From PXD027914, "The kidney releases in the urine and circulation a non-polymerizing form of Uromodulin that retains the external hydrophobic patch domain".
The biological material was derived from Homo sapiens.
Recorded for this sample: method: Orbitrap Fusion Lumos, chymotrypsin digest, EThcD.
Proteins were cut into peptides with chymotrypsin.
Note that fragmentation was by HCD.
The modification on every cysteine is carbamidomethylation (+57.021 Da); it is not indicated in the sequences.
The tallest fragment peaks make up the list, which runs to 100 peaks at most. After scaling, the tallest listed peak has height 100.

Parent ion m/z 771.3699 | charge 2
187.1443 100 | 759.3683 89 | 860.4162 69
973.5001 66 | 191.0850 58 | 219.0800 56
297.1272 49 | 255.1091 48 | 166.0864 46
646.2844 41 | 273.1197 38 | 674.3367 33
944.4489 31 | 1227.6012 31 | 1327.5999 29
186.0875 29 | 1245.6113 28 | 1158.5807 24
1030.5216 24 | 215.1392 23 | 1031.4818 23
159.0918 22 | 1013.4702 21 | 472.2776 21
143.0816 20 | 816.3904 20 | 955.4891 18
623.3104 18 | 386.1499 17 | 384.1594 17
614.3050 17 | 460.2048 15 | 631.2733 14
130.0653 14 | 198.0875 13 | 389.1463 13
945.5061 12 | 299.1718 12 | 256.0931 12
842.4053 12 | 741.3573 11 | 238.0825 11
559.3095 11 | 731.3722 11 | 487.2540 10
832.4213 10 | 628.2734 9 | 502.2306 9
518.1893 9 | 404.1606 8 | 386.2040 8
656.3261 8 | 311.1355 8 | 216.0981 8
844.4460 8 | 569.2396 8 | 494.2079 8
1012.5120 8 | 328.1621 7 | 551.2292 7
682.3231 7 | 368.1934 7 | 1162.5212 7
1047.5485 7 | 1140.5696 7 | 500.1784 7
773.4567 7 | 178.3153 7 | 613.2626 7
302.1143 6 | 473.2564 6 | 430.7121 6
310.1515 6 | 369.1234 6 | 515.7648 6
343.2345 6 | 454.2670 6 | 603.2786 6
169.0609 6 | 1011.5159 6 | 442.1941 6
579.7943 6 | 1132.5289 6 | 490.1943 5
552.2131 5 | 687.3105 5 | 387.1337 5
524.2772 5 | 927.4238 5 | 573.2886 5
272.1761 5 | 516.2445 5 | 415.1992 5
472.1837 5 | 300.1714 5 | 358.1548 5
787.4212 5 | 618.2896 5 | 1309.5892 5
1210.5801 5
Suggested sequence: TIKESDWLGQSMF, firm, 99%
Mods: none
Calculated mass: 1540.7232 Da
Mass error: +1.3 ppm
Intensity explained: 68%
Source protein: Immunoglobulin heavy constant mu (IGHM, P01871)
Protein positions: 183-195
Taxon: Homo sapiens
Residues the ladder does not order: T1-I2
Annotation: a(2) = 187.1443, b(7) = 860.4162, b(8) = 973.5001, internal SM-CO = 191.0850, internal SM = 219.0800, y(2) = 297.1272, internal GQS-H2O = 255.1091, y(1) = 166.0864, internal GQS = 273.1197, b(6) = 674.3367, b(11)-H2O = 1227.6012, y(11) = 1327.5999, internal GQ = 186.0875, b(11) = 1245.6113, b(10) = 1158.5807, b(9) = 1030.5216, b(2) = 215.1392, imm. W = 159.0918, b(4) = 472.2776, b(8)-H2O = 955.4891, b(11)(2+) = 623.3104, y(3) = 384.1594, b(11)-H2O(2+) = 614.3050, internal KESD = 460.2048, internal QS-H2O = 198.0875, internal SDW = 389.1463, a(8) = 945.5061, internal LGQ = 299.1718, b(7)-H2O = 842.4053, b(5) = 559.3095, b(8)(2+) = 487.2540, a(7) = 832.4213, internal SDWL = 502.2306, internal ESDW = 518.1893, internal GQSM = 404.1606, internal LGQS = 386.2040, b(6)-H2O = 656.3261, internal QS = 216.0981, y(5) = 569.2396, y(4)-H2O = 494.2079, b(9)-H2O = 1012.5120, y(5)-H2O = 551.2292, y(6) = 682.3231, b(10)-H2O = 1140.5696, internal DW = 302.1143, b(7)(2+) = 430.7121, b(9)(2+) = 515.7648, b(3) = 343.2345, b(4)-H2O = 454.2670, b(10)(2+) = 579.7943, y(5)-NH3 = 552.2131, internal WL-CO = 272.1761, internal DWL = 415.1992, internal WL = 300.1714, y(11)-H2O = 1309.5892